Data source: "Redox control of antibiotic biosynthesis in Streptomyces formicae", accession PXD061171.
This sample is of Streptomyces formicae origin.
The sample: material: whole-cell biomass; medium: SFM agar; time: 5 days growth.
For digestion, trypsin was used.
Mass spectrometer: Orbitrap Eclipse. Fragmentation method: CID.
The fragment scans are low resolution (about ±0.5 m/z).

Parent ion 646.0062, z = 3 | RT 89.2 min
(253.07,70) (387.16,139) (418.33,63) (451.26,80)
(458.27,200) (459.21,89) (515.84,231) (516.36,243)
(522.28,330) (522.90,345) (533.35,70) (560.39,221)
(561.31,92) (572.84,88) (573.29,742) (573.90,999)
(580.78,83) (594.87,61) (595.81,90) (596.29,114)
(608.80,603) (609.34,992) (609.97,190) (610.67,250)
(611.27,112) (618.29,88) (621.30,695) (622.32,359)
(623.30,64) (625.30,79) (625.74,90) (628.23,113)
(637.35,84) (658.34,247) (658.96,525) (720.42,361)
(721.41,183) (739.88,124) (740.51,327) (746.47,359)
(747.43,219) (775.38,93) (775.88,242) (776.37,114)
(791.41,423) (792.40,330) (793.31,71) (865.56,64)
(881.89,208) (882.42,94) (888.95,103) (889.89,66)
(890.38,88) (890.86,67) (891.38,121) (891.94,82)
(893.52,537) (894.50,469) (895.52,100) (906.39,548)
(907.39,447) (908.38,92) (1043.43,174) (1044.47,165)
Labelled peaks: {"573.29": "b7²⁺", "621.30": "y5", "608.80": "b8²⁺", "906.39": "y8", "893.52": "b5", "791.41": "y7", "720.42": "y6", "746.47": "b4", "622.32": "y5 iso1", "522.28": "y9²⁺", "658.34": "b9²⁺", "775.88": "b11²⁺", "515.84": "b6²⁺", "560.39": "b3", "747.43": "b4 iso1", "458.27": "y4", "721.41": "y6 iso1", "1043.43": "y9", "387.16": "y3", "739.88": "b10²⁺", "561.31": "b3 iso1", "595.81": "y10²⁺", "865.56": "a5", "418.33": "b1"}
Top hit: (+304.21)-LAAWFHDAVYAPDR, firm
Mods: a TMTpro tag on the N-terminus
Formula: C85[13C]7H131N21[15N]2O23
Bond coverage: 10 of 13
Organism: Streptomyces formicae
Order not shown by the fragments: P12-R14